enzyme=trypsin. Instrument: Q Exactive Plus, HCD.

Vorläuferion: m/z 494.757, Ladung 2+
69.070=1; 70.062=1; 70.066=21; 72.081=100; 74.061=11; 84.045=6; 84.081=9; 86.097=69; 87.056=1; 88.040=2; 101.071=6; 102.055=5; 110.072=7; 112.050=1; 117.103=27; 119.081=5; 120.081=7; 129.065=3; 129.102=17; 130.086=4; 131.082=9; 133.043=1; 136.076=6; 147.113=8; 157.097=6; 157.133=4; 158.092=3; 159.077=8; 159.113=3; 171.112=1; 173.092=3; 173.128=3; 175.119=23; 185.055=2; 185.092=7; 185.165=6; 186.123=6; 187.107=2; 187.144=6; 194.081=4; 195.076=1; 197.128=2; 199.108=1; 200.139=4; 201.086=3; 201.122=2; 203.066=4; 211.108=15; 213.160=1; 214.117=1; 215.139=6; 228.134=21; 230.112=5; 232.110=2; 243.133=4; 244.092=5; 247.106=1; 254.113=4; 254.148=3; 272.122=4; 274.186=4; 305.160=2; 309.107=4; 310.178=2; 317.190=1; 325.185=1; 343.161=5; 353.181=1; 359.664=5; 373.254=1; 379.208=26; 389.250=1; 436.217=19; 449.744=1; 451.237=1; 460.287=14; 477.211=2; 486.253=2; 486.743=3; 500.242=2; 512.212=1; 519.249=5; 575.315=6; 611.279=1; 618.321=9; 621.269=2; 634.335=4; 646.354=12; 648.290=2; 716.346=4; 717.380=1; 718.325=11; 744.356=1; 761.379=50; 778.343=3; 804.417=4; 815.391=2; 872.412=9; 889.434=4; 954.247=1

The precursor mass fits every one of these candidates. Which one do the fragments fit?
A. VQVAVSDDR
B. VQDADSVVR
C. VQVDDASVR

B, i.e. VQDADSVVR.

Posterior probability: 0.99
Explained peaks: 175.119 -> y1 | 274.186 -> y2 | 373.254 -> y3 | 460.287 -> y4 | 575.315 -> y5 | 646.354 -> y6 | 761.379 -> y7 | 889.434 -> y8 | 228.134 -> b2 | 343.161 -> b3 | 158.092 -> y1-NH3 | 744.356 -> y7-NH3 | 872.412 -> y8-NH3 | 436.217 -> y8-H2O^2 | 211.108 -> b2-NH3 | 200.139 -> a2 | 72.081 -> V immonium | 84.045 -> Q-NH3 immonium | 88.040 -> D immonium | 101.071 -> Q immonium